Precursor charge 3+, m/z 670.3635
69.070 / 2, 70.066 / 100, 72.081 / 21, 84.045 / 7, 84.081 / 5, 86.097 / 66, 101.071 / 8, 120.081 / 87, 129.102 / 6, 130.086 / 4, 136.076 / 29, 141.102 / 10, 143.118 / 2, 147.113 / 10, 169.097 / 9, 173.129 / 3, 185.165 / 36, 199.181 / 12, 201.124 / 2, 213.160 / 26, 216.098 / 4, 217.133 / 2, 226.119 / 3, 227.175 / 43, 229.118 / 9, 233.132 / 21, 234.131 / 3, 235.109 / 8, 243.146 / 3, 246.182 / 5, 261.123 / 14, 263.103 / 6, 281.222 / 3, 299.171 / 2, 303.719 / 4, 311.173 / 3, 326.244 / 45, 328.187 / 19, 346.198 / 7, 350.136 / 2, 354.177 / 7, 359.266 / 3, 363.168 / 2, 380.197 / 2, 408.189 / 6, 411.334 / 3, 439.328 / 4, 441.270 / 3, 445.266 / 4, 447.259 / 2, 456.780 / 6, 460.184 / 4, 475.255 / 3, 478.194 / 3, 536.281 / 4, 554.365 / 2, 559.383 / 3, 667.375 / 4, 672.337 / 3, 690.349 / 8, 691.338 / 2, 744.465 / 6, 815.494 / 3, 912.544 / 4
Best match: IVDFSQPYFPAGQSLLVK
Reliability: 0.99
Modifications: none; Elemental formula: C96H145N21O26; Calculated mass: 2008.0670 Da; Precursor error: +0.8 ppm; Explained intensity: 87%; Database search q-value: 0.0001; Stretches of unproven order: I1-V2, S5-Q6, P7-F9, G12-Q13, S14-L15
Fragment assignments: Imm-P 70.066, Imm-F 120.081, Imm-L/I 86.097, internal LLV 326.244, internal LL 227.175, a2 185.165, Imm-Y 136.076, b2 213.160, Imm-V 72.081, b3 328.187, internal PY 261.123, internal LL-CO 199.181, internal PA-CO 141.102, y1 147.113, internal PA 169.097, internal FS 235.109, Imm-Q 101.071, b6 690.349, internal PAGQ 354.177, Imm-Q-NH3 84.045, internal DF 263.103, y7 744.465, internal PYF 408.189, y1-H2O 129.102, y9(2+) 456.780, Imm-K-NH3 84.081, y2 246.182, y9 912.544, internal SQ 216.098, y1-NH3 130.086, y8 815.494, b6-H2O 672.337, y5 559.383, internal QP 226.119, internal DFSQ 478.194, y3 359.266, b4 475.255, internal SL-CO 173.129, internal SL 201.124, internal FSQ 363.168, a4 447.259, internal DFS 350.136

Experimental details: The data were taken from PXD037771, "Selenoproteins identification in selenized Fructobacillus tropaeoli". The sample was prepared from Fructobacillus tropaeoli. Experimental condition: strain: CRL 2034; material: cell-free extract; medium: MRSf; time: 24 h growth; extract: size-exclusion chromatography selenium peak fraction, trypsin digest. Digestion enzyme: trypsin. Data were collected with HCD fragmentation on Q Exactive HF.